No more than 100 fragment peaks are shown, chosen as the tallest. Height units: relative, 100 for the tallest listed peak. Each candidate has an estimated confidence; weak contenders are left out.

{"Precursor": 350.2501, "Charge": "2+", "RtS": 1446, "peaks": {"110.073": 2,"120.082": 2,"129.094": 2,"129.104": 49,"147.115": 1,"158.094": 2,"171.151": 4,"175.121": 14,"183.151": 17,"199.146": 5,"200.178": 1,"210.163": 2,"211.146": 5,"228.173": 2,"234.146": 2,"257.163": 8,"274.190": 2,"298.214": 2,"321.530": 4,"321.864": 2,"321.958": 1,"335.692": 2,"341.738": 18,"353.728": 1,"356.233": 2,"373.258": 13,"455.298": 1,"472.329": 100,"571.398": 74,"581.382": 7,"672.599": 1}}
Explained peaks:
* 158.094 = y(1)-NH3
* 171.151 = internal-VV-CO
* 175.121 = y(1)
* 199.146 = internal-VV
* 200.178 = a(2)
* 210.163 = b(2)-H2O
* 211.146 = b(2)-NH3
* 228.173 = b(2)
* 257.163 = y(2)-NH3
* 274.190 = y(2)
* 298.214 = internal-VVV
* 341.738 = p-NH3++
* 356.233 = y(3)-NH3
* 373.258 = y(3)
* 455.298 = y(4)-NH3
* 472.329 = y(4)
* 571.398 = y(5)
Interpretation: KVVVVR [confident]
PTMs: none
Chemical formula: C32H62N10O7
Theoretical neutral mass: 698.4803 Da
Intensity explained: 73%
Cleavages seen: 5 of 5
Source protein: Large ribosomal subunit protein uL13 (RPL13A, P40429)
Position in protein: 32-37
Protein's organism: Homo sapiens
Measured neutral mass: 698.486 Da

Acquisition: Organism(s): Homo sapiens. The digestion used trypsin. Ions fragmented via HCD.